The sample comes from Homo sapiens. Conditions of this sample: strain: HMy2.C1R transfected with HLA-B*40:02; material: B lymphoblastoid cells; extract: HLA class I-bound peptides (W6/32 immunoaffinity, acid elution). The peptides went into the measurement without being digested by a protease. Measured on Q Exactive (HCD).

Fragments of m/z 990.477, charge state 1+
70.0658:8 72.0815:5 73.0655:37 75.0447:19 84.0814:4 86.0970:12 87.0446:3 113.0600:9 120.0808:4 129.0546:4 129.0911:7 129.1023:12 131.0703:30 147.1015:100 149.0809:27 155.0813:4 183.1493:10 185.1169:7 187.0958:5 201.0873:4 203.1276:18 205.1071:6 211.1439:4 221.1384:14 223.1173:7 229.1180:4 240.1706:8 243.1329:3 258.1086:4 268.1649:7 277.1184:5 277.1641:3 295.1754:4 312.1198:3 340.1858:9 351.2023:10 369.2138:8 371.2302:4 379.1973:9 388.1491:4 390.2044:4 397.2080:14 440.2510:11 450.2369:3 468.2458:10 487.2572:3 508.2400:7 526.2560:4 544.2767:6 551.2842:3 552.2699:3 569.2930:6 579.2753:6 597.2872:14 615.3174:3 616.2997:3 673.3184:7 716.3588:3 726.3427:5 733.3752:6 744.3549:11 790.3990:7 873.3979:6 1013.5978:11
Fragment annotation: y6 at 733.3752, y7 at 790.3990, b2 at 201.0873, b3 at 258.1086, b5 at 468.2458, b6 at 597.2872, b7 at 744.3549, b8 at 873.3979, y2-18 at 229.1180, b5-18 at 450.2369, b6-18 at 579.2753, b7-18 at 726.3427, a5 at 440.2510, a6 at 569.2930, a7 at 716.3588, imm P at 70.0658, imm V at 72.0815, imm L/I at 86.0970, imm F at 120.0808
Candidates, best first:
1. AEGPIEFEV | near certain, 99%
Modified residues: none | Theoretical neutral mass: 989.4706 Da | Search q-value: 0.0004 | Source protein: Melanoma-associated antigen E1 (MAGEE1, Q9HCI5) | Protein positions: 453-461 | Species: Homo sapiens | Order taken from the database: A1-E2, P4-I5